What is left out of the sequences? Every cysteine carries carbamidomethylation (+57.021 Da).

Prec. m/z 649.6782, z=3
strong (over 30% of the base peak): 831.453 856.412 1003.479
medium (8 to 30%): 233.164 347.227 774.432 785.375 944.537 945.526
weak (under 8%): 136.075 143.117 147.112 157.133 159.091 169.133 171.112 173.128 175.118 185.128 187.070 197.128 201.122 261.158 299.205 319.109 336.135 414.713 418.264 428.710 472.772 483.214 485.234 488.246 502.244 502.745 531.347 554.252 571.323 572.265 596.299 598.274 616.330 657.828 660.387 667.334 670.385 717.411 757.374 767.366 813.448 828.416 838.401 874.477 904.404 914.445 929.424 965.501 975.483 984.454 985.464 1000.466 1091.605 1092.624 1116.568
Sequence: KAVSAD[-18.0106]SSGAFIGGGELASLK (prob. 40%); KAVS[-18.0106]ADSSGAFIGGGELASLK (prob. 15%); KAVSADS[-18.0106]SGAFIGGGELASLK (prob. 15%); KAVSADSS[-18.0106]GAFIGGGELASLK (prob. 15%)
Measured neutral mass: 1946.013 Da
What each peak is (first sequence): y9+ (831.453), b11+ (1003.479), b10+ (856.412), y8+ (774.432), y10+ (944.537), b9+ (785.375), y3+ (347.227), FI-CO internal (233.164), y7+ (717.411), y5+ (531.347), y4+ (418.264), b11-H2O+ (985.464), AV-CO internal (143.117), b10++ (428.710), a11+ (975.483), b10-H2O+ (838.401), y11+ (1091.605), AV internal (171.112), a10+ (828.416), y1+ (147.112), y10++ (472.772), y9-H2O+ (813.448), b9-H2O+ (767.366), b12+ (1116.568), b3+ (299.205), LA-CO internal (157.133), GE internal (187.070), FI internal (261.158), b11++ M+1 (502.745), b11++ (502.244), y4-NH3++ (201.122), y6+ (660.387), LA internal (185.128)

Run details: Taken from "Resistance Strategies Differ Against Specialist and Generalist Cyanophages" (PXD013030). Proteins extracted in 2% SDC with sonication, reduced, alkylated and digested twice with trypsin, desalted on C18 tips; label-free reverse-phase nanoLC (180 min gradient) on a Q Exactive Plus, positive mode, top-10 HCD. Protease: trypsin. The fragments were produced by HCD.